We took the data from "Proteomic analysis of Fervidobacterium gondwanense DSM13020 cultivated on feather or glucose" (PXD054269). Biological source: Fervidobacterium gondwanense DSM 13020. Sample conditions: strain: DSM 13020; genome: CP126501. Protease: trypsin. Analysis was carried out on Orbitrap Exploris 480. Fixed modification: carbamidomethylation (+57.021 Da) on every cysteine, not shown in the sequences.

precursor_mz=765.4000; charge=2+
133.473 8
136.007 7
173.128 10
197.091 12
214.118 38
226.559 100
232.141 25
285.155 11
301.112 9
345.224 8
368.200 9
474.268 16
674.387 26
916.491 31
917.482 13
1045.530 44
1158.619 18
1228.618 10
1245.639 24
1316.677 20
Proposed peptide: VNASLENQSIEIGR - 0.99
Modified residues: none | Elemental formula: C63H108N20O24 | Mass error: +0.6 ppm | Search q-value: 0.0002 | From protein: Cellobiose phosphorylase (SAMN02745226_00450, A0A1M7S434) | Residues: 858-871
Interpreted peaks: 197.091 -> b2-NH3; 214.118 -> b2; 232.141 -> y2; 285.155 -> b3; 345.224 -> y3; 474.268 -> y4; 674.387 -> y6; 916.491 -> y8; 1045.530 -> y9; 1158.619 -> y10; 1228.618 -> y11-NH3; 1245.639 -> y11; 1316.677 -> y12